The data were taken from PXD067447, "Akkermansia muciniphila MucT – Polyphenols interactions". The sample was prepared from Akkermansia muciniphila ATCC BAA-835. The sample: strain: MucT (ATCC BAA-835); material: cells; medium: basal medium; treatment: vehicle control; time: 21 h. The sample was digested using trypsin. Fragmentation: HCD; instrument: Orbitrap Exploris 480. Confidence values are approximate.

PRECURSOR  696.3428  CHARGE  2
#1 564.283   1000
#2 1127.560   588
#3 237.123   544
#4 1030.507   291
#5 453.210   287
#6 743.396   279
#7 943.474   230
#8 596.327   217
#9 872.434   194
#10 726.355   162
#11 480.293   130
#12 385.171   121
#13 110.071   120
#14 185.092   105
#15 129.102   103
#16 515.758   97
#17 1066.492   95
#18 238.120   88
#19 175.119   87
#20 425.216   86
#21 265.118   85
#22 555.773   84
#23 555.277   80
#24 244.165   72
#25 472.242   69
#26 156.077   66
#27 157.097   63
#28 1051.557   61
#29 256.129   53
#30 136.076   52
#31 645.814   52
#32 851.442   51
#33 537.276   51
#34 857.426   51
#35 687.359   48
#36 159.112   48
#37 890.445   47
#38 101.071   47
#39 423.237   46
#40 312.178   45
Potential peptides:
#1 TYPSAEFGLNHR | 99%
Mods: none
Molecular formula: C62H90N18O19
Calculated mass: 1390.6630 Da
Protein match: Uncharacterized protein (Amuc_1412, B2UKW2)
Position in protein: 265-276
Protein's organism: Akkermansia muciniphila
Stretches of unproven order: G8-N10
Marked peaks: 110.071 is immonium H; 136.076 is immonium Y; 157.097 is int(PS-CO); 175.119 is y1; 185.092 is int(PS); 237.123 is a2; 238.120 is int(PSA-H2O); 256.129 is int(PSA); 265.118 is b2; 312.178 is y2; 385.171 is int(PSAE); 472.242 is y8^2; 515.758 is y9^2; 555.277 is y10-H2O^2; 555.773 is y10-NH3^2; 564.283 is y10^2; 596.327 is y5; 645.814 is y11^2; 743.396 is y6; 872.434 is y7; 943.474 is y8; 1030.507 is y9; 1127.560 is y10